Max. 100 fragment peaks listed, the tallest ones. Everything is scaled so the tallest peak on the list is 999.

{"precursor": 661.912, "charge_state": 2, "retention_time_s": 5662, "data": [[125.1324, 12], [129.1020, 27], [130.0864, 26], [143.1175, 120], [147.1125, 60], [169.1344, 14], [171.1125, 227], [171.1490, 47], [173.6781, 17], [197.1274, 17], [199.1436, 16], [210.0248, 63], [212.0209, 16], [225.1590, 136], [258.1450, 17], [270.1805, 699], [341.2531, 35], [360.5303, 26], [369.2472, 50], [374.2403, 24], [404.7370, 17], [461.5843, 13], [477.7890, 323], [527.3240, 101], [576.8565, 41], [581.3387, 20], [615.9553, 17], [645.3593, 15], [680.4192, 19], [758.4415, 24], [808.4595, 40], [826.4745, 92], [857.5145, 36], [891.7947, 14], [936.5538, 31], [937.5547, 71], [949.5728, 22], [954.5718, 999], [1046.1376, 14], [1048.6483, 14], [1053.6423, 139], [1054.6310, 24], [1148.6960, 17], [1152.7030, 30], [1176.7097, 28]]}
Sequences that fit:
- GLVVPVLRDVQK (0.99)
Molecular formula: C60H107N17O16 | Theoretical neutral mass: 1321.8082 Da | Cleavages seen: 9 of 11 | Measured neutral mass: 1321.809 Da
Annotated peaks: 129.1020 (y1-H2O); 130.0864 (y1-NH3); 143.1175 (a2); 147.1125 (y1); 169.1344 (internal VP-CO); 171.1125 (b2); 171.1490 (internal VV-CO); 197.1274 (internal VP); 199.1436 (internal VV); 258.1450 (y2-NH3); 270.1805 (b3); 341.2531 (a4); 369.2472 (b4); 374.2403 (y3); 477.7890 (y8++); 527.3240 (y9++); 576.8565 (y10++); 581.3387 (internal PVLRD); 645.3593 (y5); 758.4415 (y6); 857.5145 (y7); 936.5538 (y8-H2O); 937.5547 (y8-NH3); 949.5728 (b9); 954.5718 (y8); 1048.6483 (b10); 1053.6423 (y9); 1152.7030 (y10); 1176.7097 (b11)

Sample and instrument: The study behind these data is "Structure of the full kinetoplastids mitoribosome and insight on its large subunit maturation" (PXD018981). The study covers Leishmania tarentolae and Trypanosoma cruzi cruzi. Cryo-EM study of mitoribosomes purified from the kinetoplastid parasites Leishmania tarentolae and Trypanosoma cruzi. Proteomics of the purified mitoribosome samples identifies their protein composition. The two species are analysed separately, without a treatment comparison. Protease used: trypsin. Source instrument: Q Exactive.